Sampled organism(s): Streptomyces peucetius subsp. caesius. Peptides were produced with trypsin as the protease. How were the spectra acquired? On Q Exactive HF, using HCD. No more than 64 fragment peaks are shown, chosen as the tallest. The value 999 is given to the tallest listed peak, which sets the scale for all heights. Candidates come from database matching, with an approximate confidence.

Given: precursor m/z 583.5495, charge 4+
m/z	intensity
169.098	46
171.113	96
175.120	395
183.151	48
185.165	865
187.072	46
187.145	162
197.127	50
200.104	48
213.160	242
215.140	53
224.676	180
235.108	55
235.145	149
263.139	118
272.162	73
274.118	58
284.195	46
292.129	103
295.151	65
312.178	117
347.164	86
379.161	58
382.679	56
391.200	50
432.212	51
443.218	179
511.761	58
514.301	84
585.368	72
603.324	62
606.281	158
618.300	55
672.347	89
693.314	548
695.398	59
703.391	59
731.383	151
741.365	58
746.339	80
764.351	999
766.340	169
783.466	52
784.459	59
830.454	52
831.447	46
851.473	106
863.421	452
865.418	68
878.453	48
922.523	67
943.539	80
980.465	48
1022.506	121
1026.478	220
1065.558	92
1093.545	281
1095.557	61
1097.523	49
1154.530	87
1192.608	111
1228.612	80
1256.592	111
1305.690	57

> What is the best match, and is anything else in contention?
- IVLDRFAQFSGAYVASYMHR (confidence 99%)

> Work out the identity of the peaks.
internal VA at 171.113 | y1 at 175.120 | a2 at 185.165 | internal AQ at 200.104 | b2 at 213.160 | internal FS at 235.108 | internal YV-28 at 235.145 | internal YV at 263.139 | internal FSG-18 at 274.118 | internal FSG at 292.129 | y2-17 at 295.151 | y2 at 312.178 | y5(2+) at 347.164 | internal SGAY at 379.161 | y6(2+) at 382.679 | internal GAYV at 391.200 | y7(2+) at 432.212 | y3 at 443.218 | y4 at 606.281 | y5 at 693.314 | y6-18 at 746.339 | y6 at 764.351 | y7 at 863.421 | b8 at 943.539 | y8 at 1026.478 | y9 at 1097.523 | y10 at 1154.530 | b12 at 1305.690

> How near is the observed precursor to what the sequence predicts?
The calculated m/z is 583.5480, so the error is +2.5 ppm.

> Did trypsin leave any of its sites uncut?
The number of missed sites is 1: after R5.

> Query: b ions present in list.
b2, b8 and b12.